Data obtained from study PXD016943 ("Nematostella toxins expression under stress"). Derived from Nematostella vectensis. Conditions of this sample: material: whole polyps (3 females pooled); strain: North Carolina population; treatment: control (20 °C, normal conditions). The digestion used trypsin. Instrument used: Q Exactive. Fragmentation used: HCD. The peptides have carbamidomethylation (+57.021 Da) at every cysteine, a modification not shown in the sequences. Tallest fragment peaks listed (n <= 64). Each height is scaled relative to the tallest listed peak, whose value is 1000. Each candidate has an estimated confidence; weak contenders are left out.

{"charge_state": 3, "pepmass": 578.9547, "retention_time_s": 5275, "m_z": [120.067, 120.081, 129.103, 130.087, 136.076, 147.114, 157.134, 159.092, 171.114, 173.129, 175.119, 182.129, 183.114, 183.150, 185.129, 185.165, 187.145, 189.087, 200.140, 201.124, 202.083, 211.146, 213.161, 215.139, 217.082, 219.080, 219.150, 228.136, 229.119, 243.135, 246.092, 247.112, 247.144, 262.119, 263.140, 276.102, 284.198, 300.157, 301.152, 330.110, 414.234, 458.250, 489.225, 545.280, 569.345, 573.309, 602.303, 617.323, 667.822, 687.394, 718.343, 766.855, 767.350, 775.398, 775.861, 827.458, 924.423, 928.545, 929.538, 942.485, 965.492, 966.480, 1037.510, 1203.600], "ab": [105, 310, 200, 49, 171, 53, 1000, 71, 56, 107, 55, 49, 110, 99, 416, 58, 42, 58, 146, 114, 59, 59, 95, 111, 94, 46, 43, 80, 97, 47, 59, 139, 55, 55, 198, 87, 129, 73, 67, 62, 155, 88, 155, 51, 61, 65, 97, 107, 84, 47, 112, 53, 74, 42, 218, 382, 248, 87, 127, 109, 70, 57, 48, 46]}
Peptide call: ALDTMNFDPIKGRPC, 99%
Modified residues: only the fixed ones | Elemental formula: C74H119N21O23S2 | Precursor error: +11.1 ppm | Share of listed intensity explained: 55% | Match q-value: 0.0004 | From protein: Polyadenylate-binding protein (NEMVEDRAFT_v1g230864, A7SSV8) | Protein positions: 70-84 | Taxon: Nematostella vectensis | Measured neutral mass: 1733.842 Da | Termini: one end was not made by the enzyme
Ion assignments:
120.081,imm. F
157.134,a2
183.150,int. PI-CO
185.129,b2
189.087,int. DT-CO
201.124,int. LD-CO
211.146,int. PI
217.082,int. DT
229.119,int. LD
246.092,int. MN
262.119,int. NF
276.102,y2
300.157,b3
414.234,y7^2
489.225,y4
545.280,y9^2
602.303,y10^2
617.323,y5
667.822,y11^2
718.343,y12^2
766.855,y13-H2O^2
767.350,y13-NH3^2
775.861,y13^2
827.458,y7
942.485,y8
1203.600,y10